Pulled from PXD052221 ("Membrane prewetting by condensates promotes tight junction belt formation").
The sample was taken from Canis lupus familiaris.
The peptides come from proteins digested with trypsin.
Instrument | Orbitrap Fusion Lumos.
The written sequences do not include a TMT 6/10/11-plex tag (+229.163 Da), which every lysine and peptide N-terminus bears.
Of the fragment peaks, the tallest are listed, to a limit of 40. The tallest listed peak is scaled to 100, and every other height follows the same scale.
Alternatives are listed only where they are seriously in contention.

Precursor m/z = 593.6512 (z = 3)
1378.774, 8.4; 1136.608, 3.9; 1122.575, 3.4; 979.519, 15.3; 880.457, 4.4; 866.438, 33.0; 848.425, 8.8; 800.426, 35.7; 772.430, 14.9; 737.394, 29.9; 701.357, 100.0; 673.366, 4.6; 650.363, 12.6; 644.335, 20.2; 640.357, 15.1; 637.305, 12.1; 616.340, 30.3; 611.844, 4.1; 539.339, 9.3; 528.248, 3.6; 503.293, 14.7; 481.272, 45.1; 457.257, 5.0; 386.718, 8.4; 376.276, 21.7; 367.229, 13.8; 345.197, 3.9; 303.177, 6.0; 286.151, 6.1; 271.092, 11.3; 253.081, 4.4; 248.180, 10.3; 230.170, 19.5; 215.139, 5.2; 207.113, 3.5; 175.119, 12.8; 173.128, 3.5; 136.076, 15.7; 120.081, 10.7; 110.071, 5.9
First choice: HNYGVIESFTVQR, 99%
PTMs: only the fixed ones | Molecular formula: C77[13C]4H124N21[15N]O23 | Precursor mass error: +0.2 ppm | Explained intensity: 77% | Backbone bonds with an ion: 11 of 12 | Measured neutral mass: 1777.932 Da | Order taken from the database: T10-V11
Annotated peaks:
imm(H) 110.071
imm(F) 120.081
imm(Y) 136.076
y1 175.119
tag ion 230.170
y2-17 286.151
y2 303.177
b1 367.229
b6^2 457.257
b2 481.272
y4 503.293
a3 616.340
b3 644.335
y5 650.363
a4 673.366
b4 701.357
y6 737.394
a5 772.430
b5 800.426
y7-18 848.425
y7 866.438
y8 979.519